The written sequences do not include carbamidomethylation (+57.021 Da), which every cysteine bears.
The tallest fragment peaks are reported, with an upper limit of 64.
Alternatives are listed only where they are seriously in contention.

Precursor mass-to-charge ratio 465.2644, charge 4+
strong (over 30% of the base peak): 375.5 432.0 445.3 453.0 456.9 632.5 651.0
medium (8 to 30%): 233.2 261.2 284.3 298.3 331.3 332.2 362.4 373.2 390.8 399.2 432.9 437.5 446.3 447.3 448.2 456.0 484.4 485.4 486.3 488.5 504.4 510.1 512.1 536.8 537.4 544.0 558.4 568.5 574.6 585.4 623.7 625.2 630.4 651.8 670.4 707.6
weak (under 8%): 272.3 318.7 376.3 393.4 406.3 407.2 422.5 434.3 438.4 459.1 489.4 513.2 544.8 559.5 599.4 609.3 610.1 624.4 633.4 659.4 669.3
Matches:
* LRDPLQLHVPMLNPSK | near certain
Molecular formula: C83H140N24O22S | Calculated mass: 1857.0295 Da | Matched intensity: 33% | Bond coverage: 7 of 15 | Protein match: Calcium uniporter protein (CGI_10005386, K1QGP7) | Observed mass: 1857.028 Da
Ion assignments:
298.3,b5(2+)
331.3,y3
362.4,b6(2+)
445.3,y4
446.3,y4+i
512.1,y9(2+)
558.4,y5
559.5,y5+i
568.5,y10(2+)
585.4,b10(2+)
632.5,y11(2+)
651.0,b11(2+)
707.6,b12(2+)

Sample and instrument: The sample material stems from Magallana gigas. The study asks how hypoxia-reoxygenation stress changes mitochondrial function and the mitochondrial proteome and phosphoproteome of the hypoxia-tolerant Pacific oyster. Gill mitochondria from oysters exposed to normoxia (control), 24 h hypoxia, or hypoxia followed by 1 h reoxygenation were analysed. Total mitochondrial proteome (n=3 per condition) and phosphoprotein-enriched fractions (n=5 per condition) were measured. The sample: material: gill mitochondria; extract: phosphoprotein-enriched mitochondrial proteins. Digestion protease: trypsin. Low-resolution MS/MS; allow 0.5 m/z on fragment masses.